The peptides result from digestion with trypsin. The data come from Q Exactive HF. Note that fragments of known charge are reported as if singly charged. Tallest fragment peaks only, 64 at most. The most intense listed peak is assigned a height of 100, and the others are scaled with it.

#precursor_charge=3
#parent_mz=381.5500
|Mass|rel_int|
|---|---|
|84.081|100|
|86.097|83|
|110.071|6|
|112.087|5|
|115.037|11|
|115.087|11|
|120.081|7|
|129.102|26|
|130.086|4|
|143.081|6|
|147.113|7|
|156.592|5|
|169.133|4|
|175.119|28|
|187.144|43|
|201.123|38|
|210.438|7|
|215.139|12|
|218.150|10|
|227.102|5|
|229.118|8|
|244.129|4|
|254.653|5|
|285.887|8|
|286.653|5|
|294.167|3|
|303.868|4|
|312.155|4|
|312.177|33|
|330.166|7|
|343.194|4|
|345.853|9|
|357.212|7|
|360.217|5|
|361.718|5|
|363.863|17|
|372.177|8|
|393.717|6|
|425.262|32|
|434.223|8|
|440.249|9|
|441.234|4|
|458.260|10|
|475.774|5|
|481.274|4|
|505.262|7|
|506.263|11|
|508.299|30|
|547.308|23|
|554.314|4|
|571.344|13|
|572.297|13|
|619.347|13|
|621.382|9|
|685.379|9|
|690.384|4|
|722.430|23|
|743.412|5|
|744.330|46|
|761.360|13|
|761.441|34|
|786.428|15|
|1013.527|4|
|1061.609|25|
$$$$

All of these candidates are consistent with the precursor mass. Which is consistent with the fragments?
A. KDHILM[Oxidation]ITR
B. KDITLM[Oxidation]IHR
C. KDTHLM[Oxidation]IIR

Choice B, KDITLM[Oxidation]IHR. Looking at matched b and y ions, we get 2 for A, 14 for B and 2 for C.

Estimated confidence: 0.99
Matched peaks:
* 84.081 = Imm-K-NH3
* 86.097 = Imm-L/I
* 312.177 = y2
* 425.262 = y3
* 508.299 = y4-CH4SO
* 175.119 = y1
* 722.430 = y6-CH4SO
* 786.428 = y6
* 571.344 = b5
* 572.297 = y4
* 458.260 = b4
* 621.382 = y5-CH4SO
* 685.379 = y5
* 440.249 = b4-H2O
* 330.166 = internal DIT
* 357.212 = b3
* 110.071 = Imm-H
* 393.717 = y6^2
* 361.718 = y6-CH4SO^2
* 156.592 = y2^2
* 112.087 = Imm-R-NH3
* 360.217 = precursor-CH4SO^3
* 227.102 = b2-NH3
* 254.653 = y4-CH4SO^2
* 286.653 = y4^2
* 312.155 = internal DIT-H2O
* 244.129 = b2
* 441.234 = b4-NH3
* 343.194 = y5^2
* 554.314 = b5-NH3
* 294.167 = y2-H2O